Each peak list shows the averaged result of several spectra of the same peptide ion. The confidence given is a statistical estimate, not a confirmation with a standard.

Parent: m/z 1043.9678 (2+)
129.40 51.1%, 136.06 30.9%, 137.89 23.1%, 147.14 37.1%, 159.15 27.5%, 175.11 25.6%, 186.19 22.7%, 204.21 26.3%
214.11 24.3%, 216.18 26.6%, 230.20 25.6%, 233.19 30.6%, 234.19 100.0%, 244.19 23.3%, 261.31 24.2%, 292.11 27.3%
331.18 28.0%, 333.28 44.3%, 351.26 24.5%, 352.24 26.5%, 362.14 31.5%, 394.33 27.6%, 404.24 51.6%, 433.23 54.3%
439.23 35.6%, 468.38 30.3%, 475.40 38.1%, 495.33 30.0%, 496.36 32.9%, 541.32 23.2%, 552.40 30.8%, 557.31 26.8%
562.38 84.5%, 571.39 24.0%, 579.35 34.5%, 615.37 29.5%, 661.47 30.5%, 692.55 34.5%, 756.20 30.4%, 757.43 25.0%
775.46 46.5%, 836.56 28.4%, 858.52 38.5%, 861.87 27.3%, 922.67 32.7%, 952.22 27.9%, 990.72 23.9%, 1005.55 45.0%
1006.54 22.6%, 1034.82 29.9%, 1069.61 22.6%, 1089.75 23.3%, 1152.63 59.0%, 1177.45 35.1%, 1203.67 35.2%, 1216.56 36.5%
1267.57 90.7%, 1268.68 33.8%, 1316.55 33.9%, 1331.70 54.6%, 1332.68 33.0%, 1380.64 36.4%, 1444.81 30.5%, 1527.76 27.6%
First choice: GFSGFM[Oxidation]IDFM[Oxidation]M[Oxidation]GGVSAAVSK
Confidence: 99%
Mods: oxidation on M6, oxidation on M10 and oxidation on M11
Molecular formula: C91H139N21O29S3
Monoisotopic mass: 2085.9210 Da
Cleavages seen: 15 of 19
Order taken from the database: G1-S3, G4-F5
Matched peaks: y2 = 234.19 | y6 = 562.38 | y13 = 1331.70 | y4 = 404.24 | y9 = 775.46 | y3 = 333.28 | y5 = 475.40 | y1 = 147.14 | y12 = 1216.56 | y13 M+1 = 1332.68 | b5 = 496.36 | y10 = 922.67 | y14 = 1444.81 | y7 = 661.47 | prec-H2O^2 = 1034.82 | a6 = 615.37 | b4-H2O = 331.18 | b3 = 292.11 | y2-H2O = 216.18 | y11 = 1069.61

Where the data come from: Sample species: Zea mays. The fragments were produced by HCD. Fragments were measured at unit resolution, so match them within 0.5 m/z.